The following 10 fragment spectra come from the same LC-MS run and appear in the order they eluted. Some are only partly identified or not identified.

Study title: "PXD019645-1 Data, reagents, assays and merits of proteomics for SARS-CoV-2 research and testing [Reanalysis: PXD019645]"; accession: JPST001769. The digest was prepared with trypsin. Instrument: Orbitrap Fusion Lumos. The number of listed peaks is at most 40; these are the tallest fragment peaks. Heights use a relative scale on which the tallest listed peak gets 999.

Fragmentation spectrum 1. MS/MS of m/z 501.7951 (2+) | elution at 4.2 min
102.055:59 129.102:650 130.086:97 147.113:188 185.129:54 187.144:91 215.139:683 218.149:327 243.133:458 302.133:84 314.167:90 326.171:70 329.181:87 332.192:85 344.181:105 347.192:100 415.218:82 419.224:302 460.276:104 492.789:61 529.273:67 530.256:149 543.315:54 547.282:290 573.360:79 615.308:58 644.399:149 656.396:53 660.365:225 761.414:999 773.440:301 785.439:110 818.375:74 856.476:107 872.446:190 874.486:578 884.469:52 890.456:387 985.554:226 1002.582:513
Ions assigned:
m/z 147.113: y1 +K
m/z 218.149: y2 +A
m/z 347.192: y3 +E
m/z 460.276: y4 +L
m/z 573.360: y5 +L
m/z 644.399: y6 +A
m/z 773.440: y7 +E
m/z 874.486: y8 +T
m/z 543.315: b5
m/z 656.396: b6 +L
m/z 785.439: b7 +E
m/z 856.476: b8 +A
m/z 129.102: y1-H2O
m/z 130.086: y1-NH3
m/z 329.181: y3-H2O
m/z 492.789: prec-H2O 2+
m/z 1002.582: prec
m/z 302.133: TEA internal
m/z 415.218: TEAL internal
m/z 102.055: immonium E
Proposed peptide: KTEALLEAK (near certain, 99%)
Mods: none; Calculated monoisotopic mass: 1001.5757 Da; Intensity explained: 45%; Bond coverage: 8 of 8

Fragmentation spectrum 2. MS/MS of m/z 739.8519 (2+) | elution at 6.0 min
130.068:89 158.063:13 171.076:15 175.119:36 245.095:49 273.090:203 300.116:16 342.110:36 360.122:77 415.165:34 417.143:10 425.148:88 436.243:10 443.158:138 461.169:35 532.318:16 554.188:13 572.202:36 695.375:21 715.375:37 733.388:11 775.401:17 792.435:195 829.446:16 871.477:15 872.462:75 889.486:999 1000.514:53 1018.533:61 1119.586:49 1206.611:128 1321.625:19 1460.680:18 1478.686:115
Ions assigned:
m/z 175.119: y1 +R
m/z 889.486: y7
m/z 1018.533: y8 +E
m/z 245.095: b2 +[+42.0106]-MA
m/z 461.169: b4 +SE
m/z 871.477: y7-H2O
m/z 872.462: y7-NH3
m/z 436.243: y7-H2O 2+
m/z 1000.514: y8-H2O
m/z 443.158: b4-H2O
m/z 572.202: b5-H2O
m/z 1478.686: prec
Proposed peptide: [+42.0106]-MASEELAC[+57.0215]KLER (very likely, 90%)
Mods: acetylation on the N-terminus and carbamidomethylation on C8; Calculated monoisotopic mass: 1477.6905 Da; Intensity explained: 59%; Bond coverage: 4 of 11

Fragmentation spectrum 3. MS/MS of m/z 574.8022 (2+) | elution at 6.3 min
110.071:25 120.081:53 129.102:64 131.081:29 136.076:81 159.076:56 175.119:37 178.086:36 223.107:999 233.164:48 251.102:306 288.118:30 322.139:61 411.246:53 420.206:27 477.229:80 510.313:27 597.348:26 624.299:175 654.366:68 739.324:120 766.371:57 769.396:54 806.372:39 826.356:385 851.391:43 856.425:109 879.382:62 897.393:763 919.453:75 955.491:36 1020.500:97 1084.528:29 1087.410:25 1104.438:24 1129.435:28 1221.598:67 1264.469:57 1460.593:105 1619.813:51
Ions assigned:
m/z 175.119: y1 +R
m/z 806.372: y6
m/z 919.453: y7 +L
m/z 1020.500: y8 +T
Proposed peptide: KTLEEMELR (very likely, 90%)
Mods: none; Calculated monoisotopic mass: 1147.5907 Da; Intensity explained: 5%; Bond coverage: 4 of 8

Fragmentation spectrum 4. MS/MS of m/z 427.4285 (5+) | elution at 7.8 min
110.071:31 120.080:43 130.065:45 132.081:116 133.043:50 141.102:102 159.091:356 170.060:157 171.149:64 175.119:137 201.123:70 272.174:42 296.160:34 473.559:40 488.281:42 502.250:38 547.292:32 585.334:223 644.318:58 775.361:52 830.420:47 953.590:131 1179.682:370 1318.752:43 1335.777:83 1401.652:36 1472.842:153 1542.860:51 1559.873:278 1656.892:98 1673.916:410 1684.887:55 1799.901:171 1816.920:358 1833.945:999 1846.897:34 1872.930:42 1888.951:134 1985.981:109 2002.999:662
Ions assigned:
m/z 175.119: y1 +R
m/z 488.281: y4 +ALE
m/z 585.334: y5 +P
m/z 953.590: y8 +LVR
m/z 1179.682: y10 +PE
m/z 1335.777: y11 +R
m/z 1472.842: y12 +H
m/z 1559.873: y13 +S
m/z 1673.916: y14 +N
m/z 1833.945: y15 +C[+57.0215]
m/z 1318.752: y11-NH3
m/z 1542.860: y13-NH3
m/z 1656.892: y14-NH3
m/z 1816.920: y15-NH3
m/z 2002.999: y16-NH3
m/z 272.174: a2
m/z 110.071: immonium H
m/z 133.043: immonium C(cam)
m/z 159.091: immonium W
Proposed peptide: LWC[+57.0215]NSHRPELVRPALER (near certain, 99%)
Mods: carbamidomethylation on C3; Calculated monoisotopic mass: 2132.1062 Da; Intensity explained: 75%; Bond coverage: 10 of 16

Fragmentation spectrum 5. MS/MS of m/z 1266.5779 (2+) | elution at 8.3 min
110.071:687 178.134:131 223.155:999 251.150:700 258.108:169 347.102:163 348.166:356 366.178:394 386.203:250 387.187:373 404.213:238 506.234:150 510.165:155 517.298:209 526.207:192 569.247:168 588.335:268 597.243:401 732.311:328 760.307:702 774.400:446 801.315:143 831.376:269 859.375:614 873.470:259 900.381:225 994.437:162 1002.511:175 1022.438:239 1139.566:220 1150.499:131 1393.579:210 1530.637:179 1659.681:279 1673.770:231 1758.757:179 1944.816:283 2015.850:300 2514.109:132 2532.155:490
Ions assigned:
m/z 404.213: y3 +QEK
m/z 517.298: y4 +I
m/z 588.335: y5 +A
m/z 774.400: y7 +GE
m/z 873.470: y8 +V
m/z 1002.511: y9 +E
m/z 1139.566: y10 +H
m/z 1673.770: y14
m/z 251.150: b2 +HI
m/z 366.178: b3 +D
m/z 526.207: b4 +C[+57.0215]
m/z 597.243: b5 +A
m/z 760.307: b6 +Y
m/z 859.375: b7 +V
m/z 1022.438: b8 +Y
m/z 1150.499: b9 +Q
m/z 1393.579: b11 +NE
m/z 1530.637: b12 +H
m/z 1659.681: b13 +E
m/z 1758.757: b14 +V
m/z 1944.816: b16 +GE
m/z 2015.850: b17 +A
m/z 386.203: y3-H2O
m/z 387.187: y3-NH3
m/z 348.166: b3-H2O
m/z 223.155: a2
m/z 569.247: a5
m/z 732.311: a6
m/z 831.376: a7
m/z 994.437: a8
m/z 2532.155: prec
m/z 258.108: QE internal
m/z 347.102: DC[+57.0215]A internal
m/z 510.165: DC[+57.0215]AY internal
m/z 110.071: immonium H
Proposed peptide: HIDC[+57.0215]AYVYQNEHEVGEAIQEK (near certain, 99%)
Mods: carbamidomethylation on C4; Calculated monoisotopic mass: 2531.1387 Da; Intensity explained: 94%; Bond coverage: 15 of 20

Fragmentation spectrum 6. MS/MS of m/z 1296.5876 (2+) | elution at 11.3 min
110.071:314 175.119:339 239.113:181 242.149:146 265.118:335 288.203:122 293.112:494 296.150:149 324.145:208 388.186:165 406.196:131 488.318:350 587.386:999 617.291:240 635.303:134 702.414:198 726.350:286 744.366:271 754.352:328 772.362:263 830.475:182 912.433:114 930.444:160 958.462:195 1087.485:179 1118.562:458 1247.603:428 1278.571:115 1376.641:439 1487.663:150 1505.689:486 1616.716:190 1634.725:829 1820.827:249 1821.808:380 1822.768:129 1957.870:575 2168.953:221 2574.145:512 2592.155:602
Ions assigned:
m/z 175.119: y1 +R
m/z 288.203: y2 +L
m/z 488.318: y4 +SL
m/z 587.386: y5 +V
m/z 702.414: y6 +D
m/z 830.475: y7 +Q
m/z 1118.562: y9 +C[+57.0215]Q
m/z 1247.603: y10 +E
m/z 1376.641: y11 +E
m/z 1505.689: y12 +E
m/z 1634.725: y13 +E
m/z 1957.870: y15 +HW
m/z 293.112: b2 +EY
m/z 406.196: b3 +L
m/z 635.303: b5 +QT
m/z 772.362: b6 +H
m/z 1087.485: b8 +WE
m/z 1616.716: y13-H2O
m/z 2168.953: y17-H2O
m/z 388.186: b3-H2O
m/z 617.291: b5-H2O
m/z 754.352: b6-H2O
m/z 265.118: a2
m/z 744.366: a6
m/z 2592.155: prec
m/z 239.113: TH internal
m/z 242.149: LQ internal
m/z 296.150: HW-CO internal
m/z 324.145: HW internal
m/z 110.071: immonium H
Proposed peptide: EYLQTHWEEEEC[+57.0215]QQDVSLLR (near certain, 99%)
Mods: carbamidomethylation on C12; Calculated monoisotopic mass: 2591.1598 Da; Intensity explained: 81%; Bond coverage: 15 of 19

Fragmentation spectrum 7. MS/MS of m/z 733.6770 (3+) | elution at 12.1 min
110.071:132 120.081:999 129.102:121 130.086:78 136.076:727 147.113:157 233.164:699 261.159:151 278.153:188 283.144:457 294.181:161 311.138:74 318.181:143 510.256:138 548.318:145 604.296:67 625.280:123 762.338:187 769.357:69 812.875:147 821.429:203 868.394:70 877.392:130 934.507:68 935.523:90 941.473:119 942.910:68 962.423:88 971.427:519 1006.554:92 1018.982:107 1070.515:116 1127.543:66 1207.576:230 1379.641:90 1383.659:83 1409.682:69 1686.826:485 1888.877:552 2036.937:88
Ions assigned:
m/z 147.113: y1 +K
m/z 294.181: y2 +F
m/z 510.256: y4 +SE
m/z 625.280: y5 +D
m/z 762.338: y6 +H
m/z 1383.659: y11
m/z 1686.826: y13 +FR
m/z 1888.877: y15 +SD
m/z 311.138: b2 +YF
m/z 129.102: y1-H2O
m/z 130.086: y1-NH3
m/z 283.144: a2
m/z 110.071: immonium H
m/z 120.081: immonium F
m/z 136.076: immonium Y
Proposed peptide: YFSDFRPYFTIHDSEFK (near certain, 99%)
Mods: none; Calculated monoisotopic mass: 2198.0109 Da; Intensity explained: 54%; Bond coverage: 8 of 16

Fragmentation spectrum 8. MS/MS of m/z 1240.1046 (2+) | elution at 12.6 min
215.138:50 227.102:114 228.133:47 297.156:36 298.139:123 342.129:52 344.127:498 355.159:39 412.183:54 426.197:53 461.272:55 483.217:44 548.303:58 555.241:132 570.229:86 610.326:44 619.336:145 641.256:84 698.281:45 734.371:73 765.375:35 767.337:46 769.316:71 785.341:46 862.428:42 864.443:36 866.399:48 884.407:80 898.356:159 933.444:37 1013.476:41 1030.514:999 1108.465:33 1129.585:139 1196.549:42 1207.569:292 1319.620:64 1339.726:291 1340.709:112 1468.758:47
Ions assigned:
m/z 461.272: y4
m/z 548.303: y5 +S
m/z 619.336: y6 +A
m/z 734.371: y7 +D
m/z 862.428: y8 +Q
m/z 1030.514: y10 +PA
m/z 1129.585: y11 +V
m/z 1339.726: y13 +PL
m/z 1468.758: y14 +E
m/z 1013.476: y10-NH3
m/z 215.138: a2
m/z 227.102: PE internal
m/z 228.133: QV internal
m/z 297.156: PAQ internal
m/z 298.139: PEA internal
m/z 342.129: DPE internal
m/z 344.127: PMD internal
m/z 355.159: PEAG internal
m/z 412.183: PAQD internal
m/z 426.197: PEAGA internal
m/z 483.217: PAQDA internal
m/z 555.241: PEAGAE internal
m/z 641.256: PMDPEA internal
Proposed peptide: EIPMDPEAGAEPLVPAQDASSQVK (very likely, 90%)
Mods: none; Calculated monoisotopic mass: 2478.1948 Da; Intensity explained: 72%; Bond coverage: 9 of 23

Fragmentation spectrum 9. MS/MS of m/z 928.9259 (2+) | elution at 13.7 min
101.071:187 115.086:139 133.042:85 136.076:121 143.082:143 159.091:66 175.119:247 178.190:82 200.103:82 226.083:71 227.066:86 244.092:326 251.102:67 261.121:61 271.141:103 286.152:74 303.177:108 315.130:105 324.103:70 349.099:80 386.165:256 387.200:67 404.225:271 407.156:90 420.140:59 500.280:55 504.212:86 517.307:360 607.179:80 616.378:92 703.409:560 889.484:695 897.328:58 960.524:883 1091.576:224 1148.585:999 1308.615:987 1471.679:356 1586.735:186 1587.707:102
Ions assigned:
m/z 175.119: y1 +R
m/z 303.177: y2 +Q
m/z 404.225: y3 +T
m/z 517.307: y4 +L
m/z 616.378: y5 +V
m/z 703.409: y6 +S
m/z 889.484: y7 +W
m/z 960.524: y8 +A
m/z 1091.576: y9 +M
m/z 1148.585: y10 +G
m/z 1308.615: y11 +C[+57.0215]
m/z 1471.679: y12 +Y
m/z 143.082: b2 +AA
m/z 271.141: b3 +Q
m/z 386.165: b4 +D
m/z 897.328: b8
m/z 286.152: y2-NH3
m/z 387.200: y3-NH3
m/z 500.280: y4-NH3
m/z 115.086: a2
m/z 200.103: AQ internal
m/z 244.092: QD internal
m/z 315.130: AQD internal
m/z 324.103: YC[+57.0215] internal
m/z 349.099: C[+57.0215]GM internal
m/z 407.156: QDY internal
m/z 420.140: C[+57.0215]GMA internal
m/z 101.071: immonium Q
m/z 133.042: immonium C(cam)
m/z 136.076: immonium Y
m/z 159.091: immonium W
Proposed peptide: AAQDYC[+57.0215]GMAWSVLTQR (near certain, 99%)
Mods: carbamidomethylation on C6; Calculated monoisotopic mass: 1855.8345 Da; Intensity explained: 91%; Bond coverage: 14 of 15

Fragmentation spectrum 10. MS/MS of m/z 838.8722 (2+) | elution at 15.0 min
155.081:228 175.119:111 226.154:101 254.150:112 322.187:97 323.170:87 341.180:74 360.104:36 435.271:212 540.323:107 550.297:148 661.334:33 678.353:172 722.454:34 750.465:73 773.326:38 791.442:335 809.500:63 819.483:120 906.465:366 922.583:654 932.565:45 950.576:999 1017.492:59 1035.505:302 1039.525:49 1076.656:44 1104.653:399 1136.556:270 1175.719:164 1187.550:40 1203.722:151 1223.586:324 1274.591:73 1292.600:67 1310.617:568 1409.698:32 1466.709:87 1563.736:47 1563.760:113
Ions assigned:
m/z 1039.525: y9
m/z 360.104: b3 +DED
Proposed peptide: DEDFMVEFSETSLK (toss-up, 60%)